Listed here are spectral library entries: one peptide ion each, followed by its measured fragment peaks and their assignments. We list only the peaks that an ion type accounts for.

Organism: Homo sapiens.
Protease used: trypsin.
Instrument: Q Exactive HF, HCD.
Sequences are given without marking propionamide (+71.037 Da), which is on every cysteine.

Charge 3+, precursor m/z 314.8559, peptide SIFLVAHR
<peaks>
72.081/12.8 = Imm-V
86.097/68.9 = Imm-L/I
110.072/3.7 = Imm-H
120.081/62.3 = Imm-F
158.093/1.4 = y1-17
173.129/100.0 = a2
175.119/18.1 = y1
185.165/5.5 = int(LV-28)
201.123/8.0 = b2
209.103/1.9 = int(AH)
213.160/2.7 = int(LV)
233.165/47.7 = int(IF-28)
241.644/4.1 = y4^2
261.160/18.2 = int(IF)
295.152/3.1 = y2-17
298.188/6.0 = y5^2
308.172/1.5 = int(VAH)
312.179/7.1 = y2
348.188/1.5 = b3
366.189/2.1 = y3-17
371.722/3.6 = y6^2
383.216/33.2 = y3
465.257/4.1 = y4-17
482.284/70.2 = y4
595.367/16.2 = y5
</peaks>
Confidence: near certain, 99%

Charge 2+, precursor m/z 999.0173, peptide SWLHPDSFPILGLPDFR
<peaks>
175.119/10.0 = y1
223.156/8.6 = int(LH-28)
235.119/5.2 = int(HP)
251.151/7.1 = int(LH)
274.119/18.0 = b2
322.188/39.0 = y2
387.202/4.7 = b3
496.269/18.6 = a4
524.261/26.9 = b4
534.271/7.4 = y4
704.373/6.0 = y6
737.383/3.7 = y13^2
796.915/8.6 = y14-18^2
797.417/10.3 = y14-17^2
805.915/10.4 = y14^2
817.461/3.5 = y7
970.452/5.3 = b8
1027.596/21.2 = y9
1174.661/4.7 = y10
1261.688/18.9 = y11
1376.723/8.4 = y12
1473.778/100.0 = y13
1610.843/6.4 = y14
1675.850/4.4 = b15
</peaks>
Confidence: near certain, 99%

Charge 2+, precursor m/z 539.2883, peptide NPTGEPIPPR
<peaks>
84.045/15.3 = Imm-E-18
86.097/40.5 = Imm-L/I
102.055/18.4 = Imm-E
131.082/7.9 = int(TG-28)
159.077/13.9 = int(TG)
175.120/30.0 = y1
183.149/14.3 = int(PI-28)
184.109/12.0 = a2
195.077/13.2 = b2-17
199.109/7.8 = int(PT)
211.145/7.0 = int(PI)
212.103/23.1 = b2
290.185/10.5 = y5^2
296.125/8.3 = b3-17
352.201/13.1 = y3-17
369.226/55.7 = y3
385.175/14.5 = int(PTGE)
482.266/7.1 = y9^2
579.361/100.0 = y5
708.400/8.2 = y6
765.431/51.8 = y7
866.473/30.4 = y8
</peaks>
Confidence: near certain, 99%